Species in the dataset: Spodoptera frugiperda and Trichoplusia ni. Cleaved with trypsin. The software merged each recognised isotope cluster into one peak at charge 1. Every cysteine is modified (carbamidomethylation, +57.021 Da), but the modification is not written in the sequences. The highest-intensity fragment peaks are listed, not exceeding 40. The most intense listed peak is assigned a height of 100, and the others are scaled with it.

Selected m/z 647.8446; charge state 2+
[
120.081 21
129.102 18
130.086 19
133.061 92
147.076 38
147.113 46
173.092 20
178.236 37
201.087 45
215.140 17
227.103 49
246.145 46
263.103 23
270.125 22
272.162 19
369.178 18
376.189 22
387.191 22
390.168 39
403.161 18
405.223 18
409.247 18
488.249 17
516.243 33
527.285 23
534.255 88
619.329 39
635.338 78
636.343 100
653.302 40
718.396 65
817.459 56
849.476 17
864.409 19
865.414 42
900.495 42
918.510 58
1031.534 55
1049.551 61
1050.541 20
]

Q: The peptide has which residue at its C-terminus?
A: Asparagine (N).

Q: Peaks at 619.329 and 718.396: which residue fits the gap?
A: A residue mass of 99.068, that of valine (V), matches the observed gap of 99.067.

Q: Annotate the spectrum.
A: 133.061 [y1]; 246.145 [y2]; 201.087 [b2]; 619.329 [b6]; 718.396 [b7]; 817.459 [b8]; 918.510 [b9]; 1049.551 [b10]; 900.495 [b9-18]; 1031.534 [b10-18]; 173.092 [a2]

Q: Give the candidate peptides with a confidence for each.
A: AELPAHVVTMLN
Posterior probability: 0.99